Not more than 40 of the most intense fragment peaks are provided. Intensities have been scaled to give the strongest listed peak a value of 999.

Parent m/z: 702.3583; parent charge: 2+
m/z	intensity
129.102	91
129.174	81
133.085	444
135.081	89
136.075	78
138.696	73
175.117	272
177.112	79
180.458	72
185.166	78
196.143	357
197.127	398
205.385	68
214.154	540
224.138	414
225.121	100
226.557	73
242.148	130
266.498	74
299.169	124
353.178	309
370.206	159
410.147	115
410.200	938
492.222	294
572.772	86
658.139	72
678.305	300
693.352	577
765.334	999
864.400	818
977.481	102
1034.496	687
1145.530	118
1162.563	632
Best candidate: QLQGLVSWGMER, probability 0.99
PTMs: none | Calculated mass: 1402.7027 Da | Precursor error: -0.5 ppm | Protein's organism: Homo sapiens | Neutral mass: 1402.702 Da
Ion assignments: 175.12 (y1) | 214.15 (a2) | 224.14 (b2-18) | 225.12 (b2-17) | 242.15 (b2) | 299.17 (int(LQG)) | 353.18 (b3-17) | 370.21 (b3) | 410.20 (b4-17) | 492.22 (y4) | 572.77 (y10-18^2+) | 678.31 (y5) | 693.35 (p-18^2+) | 765.33 (y6) | 864.40 (y7) | 977.48 (y8) | 1034.50 (y9) | 1145.53 (y10-17) | 1162.56 (y10)

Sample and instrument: Organism: Homo sapiens. Fragment ions were generated by HCD.